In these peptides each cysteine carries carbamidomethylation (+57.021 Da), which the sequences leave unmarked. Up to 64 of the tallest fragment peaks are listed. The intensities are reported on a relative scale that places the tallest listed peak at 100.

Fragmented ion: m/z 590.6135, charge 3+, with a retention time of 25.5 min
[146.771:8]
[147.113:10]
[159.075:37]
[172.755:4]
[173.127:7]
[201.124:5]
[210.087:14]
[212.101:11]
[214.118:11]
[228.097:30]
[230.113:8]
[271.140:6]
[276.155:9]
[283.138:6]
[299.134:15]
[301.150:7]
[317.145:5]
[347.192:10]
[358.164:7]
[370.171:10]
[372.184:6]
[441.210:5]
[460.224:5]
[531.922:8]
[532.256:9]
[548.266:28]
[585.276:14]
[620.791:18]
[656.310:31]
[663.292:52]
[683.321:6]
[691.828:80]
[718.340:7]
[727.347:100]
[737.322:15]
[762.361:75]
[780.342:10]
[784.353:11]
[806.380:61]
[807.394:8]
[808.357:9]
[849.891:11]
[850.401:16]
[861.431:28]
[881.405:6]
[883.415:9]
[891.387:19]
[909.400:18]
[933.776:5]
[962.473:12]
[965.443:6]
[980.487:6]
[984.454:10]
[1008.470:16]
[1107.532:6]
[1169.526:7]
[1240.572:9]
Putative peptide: unassigned
Measured neutral mass: 1768.819 Da

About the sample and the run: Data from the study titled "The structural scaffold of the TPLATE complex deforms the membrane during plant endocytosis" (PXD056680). Sample origin: Arabidopsis thaliana. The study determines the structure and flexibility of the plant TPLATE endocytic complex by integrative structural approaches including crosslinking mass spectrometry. Proteolytic enzyme: trypsin.